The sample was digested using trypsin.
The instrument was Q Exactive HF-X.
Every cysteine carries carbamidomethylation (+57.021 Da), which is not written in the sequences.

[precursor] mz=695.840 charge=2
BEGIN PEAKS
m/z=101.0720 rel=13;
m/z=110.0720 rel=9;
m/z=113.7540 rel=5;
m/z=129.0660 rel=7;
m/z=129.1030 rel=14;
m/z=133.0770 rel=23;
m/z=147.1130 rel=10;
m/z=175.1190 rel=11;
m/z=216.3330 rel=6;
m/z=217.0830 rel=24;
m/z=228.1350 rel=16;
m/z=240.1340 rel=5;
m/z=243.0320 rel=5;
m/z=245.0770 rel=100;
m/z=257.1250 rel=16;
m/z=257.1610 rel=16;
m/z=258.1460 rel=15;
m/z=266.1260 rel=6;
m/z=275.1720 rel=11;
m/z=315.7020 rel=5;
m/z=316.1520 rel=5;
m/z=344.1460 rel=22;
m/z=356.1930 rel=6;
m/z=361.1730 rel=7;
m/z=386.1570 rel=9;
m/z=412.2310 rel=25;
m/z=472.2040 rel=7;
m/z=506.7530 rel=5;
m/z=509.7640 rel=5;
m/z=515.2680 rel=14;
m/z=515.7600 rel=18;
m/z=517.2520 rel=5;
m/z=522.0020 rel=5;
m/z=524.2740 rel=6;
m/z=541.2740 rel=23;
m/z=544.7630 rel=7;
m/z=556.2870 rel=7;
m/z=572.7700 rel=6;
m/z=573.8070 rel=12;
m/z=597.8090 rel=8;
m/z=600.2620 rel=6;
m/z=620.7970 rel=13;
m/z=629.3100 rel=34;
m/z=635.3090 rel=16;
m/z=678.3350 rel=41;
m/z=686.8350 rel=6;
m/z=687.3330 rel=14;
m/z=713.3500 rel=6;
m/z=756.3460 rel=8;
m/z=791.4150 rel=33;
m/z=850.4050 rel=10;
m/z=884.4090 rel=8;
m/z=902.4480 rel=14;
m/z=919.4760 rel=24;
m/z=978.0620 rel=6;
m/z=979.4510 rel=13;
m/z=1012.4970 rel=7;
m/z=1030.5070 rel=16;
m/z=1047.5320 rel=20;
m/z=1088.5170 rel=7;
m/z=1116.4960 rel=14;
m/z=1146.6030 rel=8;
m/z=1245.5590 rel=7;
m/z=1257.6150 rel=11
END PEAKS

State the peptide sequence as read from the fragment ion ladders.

The precursor ion (m/z 695.840, charge 2+) has a neutral mass of 1389.665 Da.

Reading the y ions from the C-terminus, with water plus a proton (19.018) as the start:
y1 147.1130: +128.0952 = K
y2 275.1720: +128.0590 = Q
y3 412.2310: +137.0590 = H
y4 541.2740: +129.0430 = E
y5 678.3350: +137.0610 = H
y6 791.4150: +113.0800 = L/I
y7 919.4760: +128.0610 = Q
y8 1047.5320: +128.0560 = Q
y9 1146.6030: +99.0710 = V
The last y ion falls 244.07 short of MH+, which corresponds to tentatively D + E, or M(+15.99) + P, order unknown

b series, read from the N-terminus, starting from a proton (1.007):
b2 245.0770: +244.0697 = tentatively D + E, or M(+15.99) + P, order unknown
b3 344.1460: +99.0690 = V
b4 472.2040: +128.0580 = Q
b5 600.2620: +128.0580 = Q
b6 713.3500: +113.0880 = L/I
b7 850.4050: +137.0550 = H
b8 979.4510: +129.0460 = E
Between the last b ion and the whole peptide (MH+ - H2O): 393.21 = an unassigned stretch

Sequence with mass gaps: [gap 244.0697]VQQLHEHQK. Any L could be I.

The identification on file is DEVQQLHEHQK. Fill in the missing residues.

DE accounts for the 244.0697 gap (calc. 244.070).
Its calculated mass is 1389.664 Da, and the precursor gives 1389.665.

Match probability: 0.99
Fragment ions:
y1	147.11
y2	275.17
y3	412.23
y4	541.27
y5	678.34
y6	791.42
y7	919.48
y8	1047.53
y8^2	524.27
y9	1146.60
y9^2	573.81
b2	245.08
b3	344.15
b4	472.20
b5	600.26
b6	713.35
b7	850.41
b8	979.45
y1-18	129.10
y2-18	257.16
y2-17	258.15
y7-17	902.45
y8-17	1030.51
y8-18^2	515.27
y8-17^2	515.76
a2	217.08
a3	316.15
prec-18^2	686.84
prec-17^2	687.33
VQ internal	228.14
QQ internal	257.13
HQ internal	266.13
VQQ internal	356.19
LHEH internal	517.25
immonium Q	101.07
immonium H	110.07